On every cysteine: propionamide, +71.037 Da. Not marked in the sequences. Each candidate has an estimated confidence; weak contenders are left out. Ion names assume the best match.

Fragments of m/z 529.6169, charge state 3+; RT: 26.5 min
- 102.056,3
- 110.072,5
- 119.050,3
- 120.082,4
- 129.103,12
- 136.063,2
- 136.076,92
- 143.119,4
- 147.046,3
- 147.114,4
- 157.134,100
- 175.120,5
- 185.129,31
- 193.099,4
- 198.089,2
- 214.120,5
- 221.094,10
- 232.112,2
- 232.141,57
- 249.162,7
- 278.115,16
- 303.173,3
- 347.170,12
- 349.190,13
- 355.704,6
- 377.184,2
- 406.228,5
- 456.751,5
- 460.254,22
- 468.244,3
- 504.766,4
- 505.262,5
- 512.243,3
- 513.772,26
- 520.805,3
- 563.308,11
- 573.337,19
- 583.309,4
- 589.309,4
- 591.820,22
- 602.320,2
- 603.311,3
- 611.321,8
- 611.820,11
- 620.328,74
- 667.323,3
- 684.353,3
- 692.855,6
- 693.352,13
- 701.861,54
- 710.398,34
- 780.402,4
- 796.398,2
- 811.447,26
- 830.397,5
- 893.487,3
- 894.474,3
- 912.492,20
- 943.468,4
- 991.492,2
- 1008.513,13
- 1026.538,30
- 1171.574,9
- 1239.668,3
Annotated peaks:
| m/z | ion |
|---|---|
| 175.120 | y1 +R |
| 232.141 | y2 +G |
| 347.170 | y3 +D |
| 460.254 | y4 +L |
| 573.337 | y5 +I |
| 710.398 | y6 +H |
| 355.704 | y6²⁺ |
| 811.447 | y7 +T |
| 406.228 | y7²⁺ |
| 912.492 | y8 +T |
| 456.751 | y8²⁺ |
| 1026.538 | y9 +N |
| 513.772 | y9²⁺ |
| 563.308 | y10²⁺ +V |
| 591.820 | y11²⁺ +G |
| 620.328 | y12²⁺ +G |
| 701.861 | y13²⁺ +Y |
| 468.244 | y13³⁺ |
| 185.129 | b2 +AL |
| 504.766 | y9-H2O²⁺ |
| 505.262 | y9-NH3²⁺ |
| 583.309 | y11-NH3²⁺ |
| 611.321 | y12-H2O²⁺ |
| 611.820 | y12-NH3²⁺ |
| 692.855 | y13-H2O²⁺ |
| 693.352 | y13-NH3²⁺ |
| 157.134 | a2 |
| 193.099 | int(YG-CO) |
| 214.120 | int(VN) |
| 221.094 | int(YG) |
| 278.115 | int(YGG) |
| 377.184 | int(YGGV) |
| 110.072 | imm H |
| 136.076 | imm Y |
Likeliest peptide: ALYGGVNTTHILDGR (high)
PTMs: none
Molecular formula: C69H111N21O22
Mass error: +4.8 ppm
Bond coverage: 13 of 14
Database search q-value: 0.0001
Observed mass: 1585.829 Da

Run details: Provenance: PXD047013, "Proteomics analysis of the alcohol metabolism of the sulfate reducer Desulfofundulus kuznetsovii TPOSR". This one is from Desulfofundulus sp. TPOSR. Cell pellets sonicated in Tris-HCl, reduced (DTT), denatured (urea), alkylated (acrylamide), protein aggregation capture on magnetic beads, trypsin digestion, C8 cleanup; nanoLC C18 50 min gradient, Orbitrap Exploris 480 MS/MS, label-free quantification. Sample conditions: strain: TPOSR (DSM 110707); genome: GCF_011393055.1; material: cells; treatment: lactate (20 mM) as electron donor; time: mid-exponential phase. Protein cleavage by trypsin. Setup: Orbitrap Exploris 480, HCD.